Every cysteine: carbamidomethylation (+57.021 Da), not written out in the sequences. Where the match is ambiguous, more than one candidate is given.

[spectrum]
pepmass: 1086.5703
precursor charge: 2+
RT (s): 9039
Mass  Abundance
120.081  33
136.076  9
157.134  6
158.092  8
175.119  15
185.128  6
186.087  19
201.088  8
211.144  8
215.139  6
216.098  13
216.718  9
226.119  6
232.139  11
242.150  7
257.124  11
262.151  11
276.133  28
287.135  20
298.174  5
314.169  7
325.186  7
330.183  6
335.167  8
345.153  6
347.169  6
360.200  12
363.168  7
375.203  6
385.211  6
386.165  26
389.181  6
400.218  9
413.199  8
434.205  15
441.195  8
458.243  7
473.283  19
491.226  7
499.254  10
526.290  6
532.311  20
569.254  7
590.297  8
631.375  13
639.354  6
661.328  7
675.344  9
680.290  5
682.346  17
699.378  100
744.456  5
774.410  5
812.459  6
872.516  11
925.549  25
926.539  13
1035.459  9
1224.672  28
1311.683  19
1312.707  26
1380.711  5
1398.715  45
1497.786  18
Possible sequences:
1. IASGAFQVSSPSDLIPELQGR	99%
Modified residues: none | Elemental formula: C95H154N26O32 | Precursor mass error: +1.7 ppm | Explained intensity: 62% | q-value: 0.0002 | Source protein: ATP-dependent protease ATPase subunit HslU (hslU, B4F171) | Residues: 308-328 | Protein's organism: Proteus mirabilis
Ions assigned: [(120.081, "immonium F"), (157.134, "a2"), (158.092, "y1-NH3"), (175.119, "y1"), (185.128, "b2"), (186.087, "int QG"), (211.144, "int IP"), (216.098, "int ASG"), (232.139, "y2"), (242.150, "int LQ"), (276.133, "int FQ"), (287.135, "int ASGA"), (347.169, "int AFQ"), (360.200, "y3"), (363.168, "int SGAF"), (375.203, "int FQV"), (400.218, "b5"), (413.199, "int PSDL"), (473.283, "y4"), (675.344, "b7"), (682.346, "y6-NH3"), (699.378, "y6"), (774.410, "b8"), (812.459, "y7"), (925.549, "y8"), (1224.672, "y11"), (1311.683, "y12"), (1380.711, "y13-H2O"), (1398.715, "y13"), (1497.786, "y14")]

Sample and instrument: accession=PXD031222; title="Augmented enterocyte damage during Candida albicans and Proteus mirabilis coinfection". Species in the dataset: Candida albicans and Proteus mirabilis HI4320. Sample details: strain: HI4320; medium: KBM cell culture medium; treatment: none (unconditioned medium); time: 5 h. Proteins were cut into peptides with trypsin. The peptides were measured on Q Exactive HF.